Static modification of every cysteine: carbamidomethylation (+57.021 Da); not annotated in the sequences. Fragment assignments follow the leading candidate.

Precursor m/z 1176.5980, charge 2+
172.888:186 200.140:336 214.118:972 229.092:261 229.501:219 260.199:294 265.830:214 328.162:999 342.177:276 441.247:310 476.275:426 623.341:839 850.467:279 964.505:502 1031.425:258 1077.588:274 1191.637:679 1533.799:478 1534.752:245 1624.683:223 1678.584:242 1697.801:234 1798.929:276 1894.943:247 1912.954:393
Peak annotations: 214.118 = b2 | 229.092 = internal NN | 260.199 = y2 | 328.162 = b3 | 342.177 = internal NNI | 441.247 = b4 | 476.275 = y4 | 623.341 = y5 | 850.467 = y7 | 964.505 = y8 | 1031.425 = b9-17 | 1077.588 = y9 | 1191.637 = y10 | 1533.799 = y13 | 1894.943 = y16-17
Best hit: VNNINTYDNININNIFTDIK (0.99)
Modified residues: none
Formula: C103H162N28O35
Calculated monoisotopic mass: 2351.1757 Da
Mass error: +2.4 ppm
Share of listed intensity explained: 73%
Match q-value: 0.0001
Neutral mass: 2351.181 Da
Order taken from the database: V1-N2, N5-Y7, D8-I10, N14-I15, T17-D18, I19-K20

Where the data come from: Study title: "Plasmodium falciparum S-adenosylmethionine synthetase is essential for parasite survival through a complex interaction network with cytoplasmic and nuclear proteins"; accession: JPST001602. Conditions of this sample: organism: Plasmodium falciparum; strain: NF54; extract: streptavidin pull-down of biotinylated proteins; method: nanoLC-MS/MS Orbitrap Exploris 480 DDA positive mode. The peptides come from proteins digested with trypsin. Dissociation method: HCD.